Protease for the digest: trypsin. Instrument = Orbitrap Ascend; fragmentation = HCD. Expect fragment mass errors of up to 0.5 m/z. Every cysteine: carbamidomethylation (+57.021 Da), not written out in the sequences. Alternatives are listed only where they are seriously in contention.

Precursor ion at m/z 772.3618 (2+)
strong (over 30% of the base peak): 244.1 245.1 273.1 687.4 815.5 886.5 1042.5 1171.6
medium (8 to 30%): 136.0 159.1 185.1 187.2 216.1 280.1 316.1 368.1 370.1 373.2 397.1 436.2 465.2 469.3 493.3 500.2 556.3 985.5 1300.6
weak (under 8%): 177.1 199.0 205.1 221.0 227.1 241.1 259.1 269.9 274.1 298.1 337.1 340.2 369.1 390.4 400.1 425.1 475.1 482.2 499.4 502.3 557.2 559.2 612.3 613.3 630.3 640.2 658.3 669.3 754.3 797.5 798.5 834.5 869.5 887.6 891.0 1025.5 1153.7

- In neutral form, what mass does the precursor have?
  1542.709 Da, the result of (m/z minus 1.00728) times 2.

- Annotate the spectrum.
  185.1 y1 | 370.1 y3 | 469.3 y4 | 556.3 y5 | 687.4 y6 | 815.5 y7 | 886.5 y8 | 985.5 y9 | 493.3 y9++ | 1042.5 y10 | 1171.6 y11 | 1300.6 y12 | 244.1 b2 | 373.2 b3 | 502.3 b4 | 559.2 b5 | 658.3 b6 | 669.3 y6-H2O | 797.5 y7-H2O | 798.5 y7-NH3 | 869.5 y8-NH3 | 1025.5 y10-NH3 | 1153.7 y11-H2O | 227.1 b2-NH3 | 640.2 b6-H2O | 216.1 a2 | 630.3 a6 | 159.1 Imm-W | 557.2 y5 isotope | 887.6 y8 isotope

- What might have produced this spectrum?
  GWEEGVAQMSVGQR[Label:13C(6)15N(4)]
Match probability: 0.99

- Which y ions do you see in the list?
  y1, y3, y4, y5, y6, y7, y8, y9, y10, y11 and y12.

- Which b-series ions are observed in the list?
  b2, b3, b4, b5 and b6.